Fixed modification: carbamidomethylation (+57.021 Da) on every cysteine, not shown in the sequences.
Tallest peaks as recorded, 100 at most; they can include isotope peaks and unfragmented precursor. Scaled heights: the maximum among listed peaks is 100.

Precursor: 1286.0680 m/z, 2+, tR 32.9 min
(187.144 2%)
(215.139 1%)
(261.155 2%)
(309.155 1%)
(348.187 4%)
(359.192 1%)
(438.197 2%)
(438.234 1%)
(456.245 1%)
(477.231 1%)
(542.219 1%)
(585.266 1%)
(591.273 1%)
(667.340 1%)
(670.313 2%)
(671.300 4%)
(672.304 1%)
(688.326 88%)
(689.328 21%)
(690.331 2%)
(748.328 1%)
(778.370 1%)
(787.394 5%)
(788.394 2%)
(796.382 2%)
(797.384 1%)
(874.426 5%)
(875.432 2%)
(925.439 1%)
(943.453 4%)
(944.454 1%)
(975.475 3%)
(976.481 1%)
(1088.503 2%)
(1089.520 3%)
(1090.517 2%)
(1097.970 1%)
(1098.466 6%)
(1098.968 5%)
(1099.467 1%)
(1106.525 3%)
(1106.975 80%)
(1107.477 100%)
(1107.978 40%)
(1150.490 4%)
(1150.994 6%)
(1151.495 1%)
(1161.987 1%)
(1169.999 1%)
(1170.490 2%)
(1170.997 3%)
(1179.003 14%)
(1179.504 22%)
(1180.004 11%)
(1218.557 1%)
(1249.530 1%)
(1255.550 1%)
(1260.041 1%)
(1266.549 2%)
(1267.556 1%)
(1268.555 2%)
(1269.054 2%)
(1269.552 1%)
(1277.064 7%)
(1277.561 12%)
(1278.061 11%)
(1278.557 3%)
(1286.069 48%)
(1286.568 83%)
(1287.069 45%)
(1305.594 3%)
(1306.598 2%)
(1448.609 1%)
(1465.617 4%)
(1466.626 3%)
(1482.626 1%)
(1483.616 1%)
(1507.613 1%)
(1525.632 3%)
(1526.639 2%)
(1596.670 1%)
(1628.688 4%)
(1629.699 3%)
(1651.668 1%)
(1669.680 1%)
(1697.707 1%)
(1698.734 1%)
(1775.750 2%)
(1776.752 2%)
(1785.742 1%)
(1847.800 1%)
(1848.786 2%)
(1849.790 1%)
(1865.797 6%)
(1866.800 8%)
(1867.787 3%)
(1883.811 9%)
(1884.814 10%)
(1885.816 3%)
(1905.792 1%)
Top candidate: TIGSPPNEFYCSENTSVPNESNK - firm, 99%
Monoisotopic mass: 2570.1231 Da
Measured neutral mass: 2570.121 Da
Residues whose order the peaks leave open: T1-I2, P6-N7, N22-K23
Labelled peaks: 187.14 a2, 215.14 b2, 261.16 y2, 309.16 internal PPN, 348.19 y3, 359.19 b4, 438.20 internal PPNE, 438.23 b5-H2O, 456.25 b5, 477.23 y4, 542.22 internal PNESN, 585.27 internal PPNEF, 591.27 y5, 667.34 b7, 670.31 y6-H2O, 671.30 y6-NH3, 672.30 y6-NH3 13C, 688.33 y6, 689.33 y6 13C, 690.33 y6 13C2, 748.33 internal PPNEFY, 778.37 b8-H2O, 787.39 y7, 788.39 y7 13C, 796.38 b8, 797.38 b8 13C, 874.43 y8, 875.43 y8 13C, 925.44 b9-H2O, 943.45 b9, 944.45 b9 13C, 975.48 y9, 976.48 y9 13C, 1088.50 b10-H2O, 1089.52 y10, 1090.52 y10 13C, 1097.97 y19-H2O++, 1098.47 y19-NH3++, 1098.97 y19-NH3++ 13C, 1099.47 y19-NH3++ 13C2, 1106.53 b10, 1106.98 y19++, 1107.48 y19++ 13C, 1107.98 y19++ 13C2, 1150.49 y20++, 1150.99 y20++ 13C, 1151.50 y20++ 13C2, 1170.00 y21-H2O++, 1170.49 y21-NH3++, 1171.00 y21-NH3++ 13C, 1179.00 y21++, 1179.50 y21++ 13C, 1180.00 y21++ 13C2, 1218.56 y11, 1249.53 b11-NH3, 1266.55 b11, 1267.56 b11 13C, 1277.06 parent-H2O++, 1277.56 parent-H2O++ 13C, 1278.06 parent-H2O++ 13C2, 1278.56 parent-H2O++ 13C3, 1286.07 parent++, 1286.57 parent++ 13C, 1287.07 parent++ 13C2, 1305.59 y12, 1306.60 y12 13C, 1465.62 y13, 1466.63 y13 13C, 1482.63 b13, 1596.67 b14, 1628.69 y14, 1629.70 y14 13C, 1697.71 b15, 1775.75 y15, 1776.75 y15 13C, 1865.80 b17-H2O, 1866.80 b17-NH3, 1883.81 b17, 1884.81 b17 13C, 1885.82 b17 13C2

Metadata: Sample conditions: run type: standard. Fragmentation method: HCD. Source: synthetic peptides.